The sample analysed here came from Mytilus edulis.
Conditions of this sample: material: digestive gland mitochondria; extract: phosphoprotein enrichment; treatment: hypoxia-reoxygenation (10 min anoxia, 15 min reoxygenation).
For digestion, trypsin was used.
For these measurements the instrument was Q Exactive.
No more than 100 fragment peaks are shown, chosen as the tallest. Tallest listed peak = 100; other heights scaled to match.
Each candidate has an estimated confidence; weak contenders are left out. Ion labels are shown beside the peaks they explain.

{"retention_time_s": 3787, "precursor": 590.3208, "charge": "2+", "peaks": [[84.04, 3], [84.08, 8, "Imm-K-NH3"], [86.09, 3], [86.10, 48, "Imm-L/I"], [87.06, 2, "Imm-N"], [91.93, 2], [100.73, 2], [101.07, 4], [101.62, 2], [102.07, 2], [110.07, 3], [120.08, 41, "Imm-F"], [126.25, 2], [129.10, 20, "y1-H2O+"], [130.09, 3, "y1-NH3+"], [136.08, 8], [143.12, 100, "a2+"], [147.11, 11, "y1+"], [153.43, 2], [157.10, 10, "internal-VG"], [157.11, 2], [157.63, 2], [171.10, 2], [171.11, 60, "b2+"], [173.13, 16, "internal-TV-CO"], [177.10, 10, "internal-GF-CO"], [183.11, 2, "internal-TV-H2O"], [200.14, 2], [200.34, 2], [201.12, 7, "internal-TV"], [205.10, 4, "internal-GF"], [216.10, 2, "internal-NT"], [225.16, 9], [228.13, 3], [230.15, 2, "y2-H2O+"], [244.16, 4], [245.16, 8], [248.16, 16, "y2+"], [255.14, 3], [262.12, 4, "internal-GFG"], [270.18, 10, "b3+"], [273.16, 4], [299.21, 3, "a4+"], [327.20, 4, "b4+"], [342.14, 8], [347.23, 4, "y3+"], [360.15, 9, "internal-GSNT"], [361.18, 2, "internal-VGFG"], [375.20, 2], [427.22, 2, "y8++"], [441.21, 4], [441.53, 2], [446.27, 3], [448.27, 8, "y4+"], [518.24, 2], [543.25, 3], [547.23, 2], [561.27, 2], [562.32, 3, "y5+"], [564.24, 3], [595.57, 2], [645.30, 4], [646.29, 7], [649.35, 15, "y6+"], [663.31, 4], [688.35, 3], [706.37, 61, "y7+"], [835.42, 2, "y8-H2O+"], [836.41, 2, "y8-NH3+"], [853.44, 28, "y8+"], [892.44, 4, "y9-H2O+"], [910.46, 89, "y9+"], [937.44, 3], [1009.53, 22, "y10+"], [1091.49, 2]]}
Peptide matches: {"GIVGFGSNTVTK": 0.99}
Chemical formula: C52H86N14O17 | Theoretical neutral mass: 1178.6295 Da | Intensity explained: 83% | Source protein: Guanylate cyclase (MEDL_20073, A0A8S3RGD5) | Location: 496-507 | Organism: Mytilus edulis | Observed mass: 1178.627 Da | Order not shown by the fragments: G1-I2